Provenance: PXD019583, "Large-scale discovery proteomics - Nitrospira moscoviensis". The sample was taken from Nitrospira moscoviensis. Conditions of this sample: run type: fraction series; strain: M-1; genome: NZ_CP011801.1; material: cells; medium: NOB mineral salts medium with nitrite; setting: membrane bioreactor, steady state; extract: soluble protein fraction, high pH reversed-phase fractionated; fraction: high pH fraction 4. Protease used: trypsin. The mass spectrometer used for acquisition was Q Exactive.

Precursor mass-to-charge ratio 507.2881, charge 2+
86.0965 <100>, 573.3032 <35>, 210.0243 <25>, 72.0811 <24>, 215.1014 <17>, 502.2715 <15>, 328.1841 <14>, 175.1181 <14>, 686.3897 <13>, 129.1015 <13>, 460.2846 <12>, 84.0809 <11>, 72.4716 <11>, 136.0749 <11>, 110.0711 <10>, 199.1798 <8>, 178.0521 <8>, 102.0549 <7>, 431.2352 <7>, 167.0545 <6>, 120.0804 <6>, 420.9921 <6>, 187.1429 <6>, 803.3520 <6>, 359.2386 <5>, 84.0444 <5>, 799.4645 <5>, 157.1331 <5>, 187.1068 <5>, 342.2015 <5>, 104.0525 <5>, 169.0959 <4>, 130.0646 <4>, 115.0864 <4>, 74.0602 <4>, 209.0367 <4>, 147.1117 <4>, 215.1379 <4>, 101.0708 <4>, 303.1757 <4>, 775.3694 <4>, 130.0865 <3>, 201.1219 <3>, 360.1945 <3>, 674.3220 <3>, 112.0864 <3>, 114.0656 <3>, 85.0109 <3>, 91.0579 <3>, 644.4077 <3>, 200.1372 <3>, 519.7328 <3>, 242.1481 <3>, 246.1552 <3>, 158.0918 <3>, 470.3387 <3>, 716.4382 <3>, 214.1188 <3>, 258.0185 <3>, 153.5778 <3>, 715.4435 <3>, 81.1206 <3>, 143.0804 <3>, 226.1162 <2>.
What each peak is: 72.0811 (imm V), 84.0444 (imm Q-NH3), 86.0965 (imm L/I), 101.0708 (imm Q), 112.0864 (imm R-NH3), 115.0864 (internal-AA-CO), 143.0804 (internal-AA), 187.1068 (a2), 214.1188 (internal-AAA), 215.1014 (b2), 328.1841 (b3), 342.2015 (internal-DLL), 360.1945 (y3), 431.2352 (y4), 502.2715 (y5), 573.3032 (y6), 686.3897 (y7), 799.4645 (y8)
Candidates, best first:
- VDLLAAAQRG (0.99)
Mods: none | Molecular formula: C43H76N14O14 | Matched intensity: 50% | Backbone bonds with an ion: 6 of 9 | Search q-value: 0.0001 | Source protein: Chaperone protein DnaJ (dnaJ, A0A0K2GHP4) | Residues the ladder does not order: V1-D2, Q8-G10